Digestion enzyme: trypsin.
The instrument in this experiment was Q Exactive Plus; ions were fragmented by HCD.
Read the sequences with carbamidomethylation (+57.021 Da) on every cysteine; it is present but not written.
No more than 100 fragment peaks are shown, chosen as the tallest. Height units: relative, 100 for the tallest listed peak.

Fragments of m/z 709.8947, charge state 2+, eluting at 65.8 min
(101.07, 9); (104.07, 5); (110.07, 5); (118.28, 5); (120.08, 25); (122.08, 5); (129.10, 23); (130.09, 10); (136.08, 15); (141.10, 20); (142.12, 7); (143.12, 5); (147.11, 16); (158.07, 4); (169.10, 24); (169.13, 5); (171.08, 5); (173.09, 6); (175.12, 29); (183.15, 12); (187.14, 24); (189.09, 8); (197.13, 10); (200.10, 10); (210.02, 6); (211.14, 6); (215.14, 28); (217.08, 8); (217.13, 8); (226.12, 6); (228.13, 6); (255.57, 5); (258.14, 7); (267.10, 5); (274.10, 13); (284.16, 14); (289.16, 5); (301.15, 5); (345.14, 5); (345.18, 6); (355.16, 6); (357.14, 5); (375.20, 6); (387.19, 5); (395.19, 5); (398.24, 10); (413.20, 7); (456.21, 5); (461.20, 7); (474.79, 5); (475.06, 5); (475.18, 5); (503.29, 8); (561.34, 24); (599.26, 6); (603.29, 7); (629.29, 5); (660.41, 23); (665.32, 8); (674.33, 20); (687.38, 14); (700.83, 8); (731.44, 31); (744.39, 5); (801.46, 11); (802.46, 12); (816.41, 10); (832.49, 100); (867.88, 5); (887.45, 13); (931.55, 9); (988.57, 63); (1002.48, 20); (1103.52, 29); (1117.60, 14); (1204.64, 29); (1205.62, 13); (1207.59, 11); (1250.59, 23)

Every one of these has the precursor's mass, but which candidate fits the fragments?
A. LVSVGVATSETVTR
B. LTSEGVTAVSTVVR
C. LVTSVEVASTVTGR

Answer: B

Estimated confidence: 99%
Explained peaks: y1 +R = 175.12, y5 = 561.34, y6 +V = 660.41, y7 +A = 731.44, y8 +T = 832.49, y9 +V = 931.55, y10 +G = 988.57, y11 +E = 1117.60, y12 +S = 1204.64, b2 +LT = 215.14, b2-H2O = 197.13, b3-H2O = 284.16, b4-H2O = 413.20, a2 = 187.14, int GVT = 258.14, int SEG = 274.10, int EGVT = 387.19